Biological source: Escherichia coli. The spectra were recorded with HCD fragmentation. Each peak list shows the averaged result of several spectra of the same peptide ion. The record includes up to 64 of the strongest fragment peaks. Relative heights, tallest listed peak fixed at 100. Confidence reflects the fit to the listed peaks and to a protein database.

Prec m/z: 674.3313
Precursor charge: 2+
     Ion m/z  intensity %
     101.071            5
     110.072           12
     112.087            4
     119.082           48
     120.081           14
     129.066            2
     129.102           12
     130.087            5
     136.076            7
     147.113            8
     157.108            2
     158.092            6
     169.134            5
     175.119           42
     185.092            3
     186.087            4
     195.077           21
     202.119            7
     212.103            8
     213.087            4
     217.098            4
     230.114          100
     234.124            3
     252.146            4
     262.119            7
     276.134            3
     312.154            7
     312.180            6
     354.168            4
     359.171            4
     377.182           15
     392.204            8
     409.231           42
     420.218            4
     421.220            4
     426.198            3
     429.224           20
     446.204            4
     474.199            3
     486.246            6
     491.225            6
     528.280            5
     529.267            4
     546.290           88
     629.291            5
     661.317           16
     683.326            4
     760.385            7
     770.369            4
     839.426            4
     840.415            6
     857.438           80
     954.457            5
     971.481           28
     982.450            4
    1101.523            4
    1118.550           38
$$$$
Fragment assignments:
230.11 → b2
546.29 → y4
857.44 → y7
409.23 → y3
175.12 → y1
1118.55 → y9
971.48 → y8
429.22 → y7²⁺
661.32 → y5
377.18 → b3
120.08 → imm(F)
110.07 → imm(H)
212.10 → b2-H2O
392.20 → y3-NH3
202.12 → a2
312.15 → internal-PVD
760.39 → y6
262.12 → internal-FN
840.42 → y7-NH3
158.09 → y1-NH3
312.18 → y2
486.25 → y8²⁺
491.23 → b4
101.07 → imm(Q)
528.28 → y4-H2O
954.46 → y8-NH3
529.27 → y4-NH3
213.09 → b2-NH3
112.09 → imm(R-NH3)
839.43 → y7-H2O
359.17 → b3-H2O
1101.52 → y9-NH3
420.22 → y7-H2O²⁺
683.33 → internal-PVDHPH
234.12 → internal-FN-CO
474.20 → b4-NH3
276.13 → internal-QF
426.20 → internal-NPVD
157.11 → y1-H2O
Match: TQFNPVDHPHR
Reliability: 99%
Modifications: none
Calculated monoisotopic mass: 1346.6480 Da
Explained intensity: 81%
From protein: Galactose-1-phosphate uridylyltransferase (galT, P09148)
Position in protein: 2-12
Species: Escherichia coli